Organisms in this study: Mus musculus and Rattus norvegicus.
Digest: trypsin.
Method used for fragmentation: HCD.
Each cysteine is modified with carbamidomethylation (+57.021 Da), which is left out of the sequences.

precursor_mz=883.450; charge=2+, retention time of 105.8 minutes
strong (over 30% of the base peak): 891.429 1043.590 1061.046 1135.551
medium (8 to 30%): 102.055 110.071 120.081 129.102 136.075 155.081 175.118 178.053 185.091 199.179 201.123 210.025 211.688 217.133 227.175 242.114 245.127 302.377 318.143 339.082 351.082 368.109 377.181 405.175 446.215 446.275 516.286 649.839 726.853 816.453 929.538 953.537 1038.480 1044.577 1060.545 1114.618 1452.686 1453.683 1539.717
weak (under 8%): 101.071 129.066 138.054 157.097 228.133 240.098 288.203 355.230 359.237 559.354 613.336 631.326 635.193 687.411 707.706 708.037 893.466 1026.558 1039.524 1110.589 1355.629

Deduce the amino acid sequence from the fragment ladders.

With m/z 883.450 and charge 2+, the precursor has a neutral mass of 1764.885 Da.

Take water plus a proton (19.018) as the start and read the y series from the C-terminus:
y1 175.118: +156.100 = R
y2 288.203: +113.085 = L/I
y4 516.286: +228.083 = a gap that could be M + P, or N + N
y ion 891.429: +375.143 = an open gap
y ion 1038.480: +147.051 = F
y ion 1355.629: +317.149 = an open gap
y ion 1452.686: +97.057 = P
y ion 1539.717: +87.031 = S
MH+ exceeds the last y ion by 226.18, corresponding to perhaps L/I + L/I

Result: [gap 226.18]SP[gap 317.149]F[gap 375.143][gap 228.083]LR, incomplete where a mass is shown. Read L as L or I.

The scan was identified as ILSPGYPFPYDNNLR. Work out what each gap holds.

226.18 = IL (calculated 226.168)
317.149 = GYP (calculated 317.138)
375.143 = PYD (calculated 375.143)
228.083 = NN (calculated 228.086)
Whole peptide: calculated 1764.884 Da, measured 1764.885.

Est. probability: 0.99
Peak annotations:
120.081,immonium F
136.075,immonium Y
175.118,y1+
199.179,a2+
227.175,b2+
242.114,int SPG
288.203,y2+
318.143,int PGY
405.175,int SPGY
446.215,y7++
516.286,y4+
613.336,b6-H2O+
726.853,y12++
891.429,y7+
1038.480,y8+
1355.629,y11+
1452.686,y12+
1453.683,y12+ M+1
1539.717,y13+